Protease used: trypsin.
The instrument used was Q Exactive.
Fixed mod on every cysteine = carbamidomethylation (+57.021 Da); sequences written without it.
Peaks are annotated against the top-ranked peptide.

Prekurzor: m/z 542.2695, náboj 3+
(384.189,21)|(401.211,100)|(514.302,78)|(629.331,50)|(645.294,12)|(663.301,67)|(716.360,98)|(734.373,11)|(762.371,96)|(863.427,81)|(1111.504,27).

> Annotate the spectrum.
y3 at 401.21, y4 at 514.30, y5 at 629.33, y6 at 716.36, y7 at 863.43, b5 at 663.30, b6 at 762.37, b9 at 1111.50, y3-NH3 at 384.19, b5-H2O at 645.29, a6 at 734.37

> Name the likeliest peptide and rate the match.
KEEEFVFSDIPER (99%)

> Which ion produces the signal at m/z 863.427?
m/z 863.427 represents y7, namely the last 7 residues (FSDIPER), charge 1+.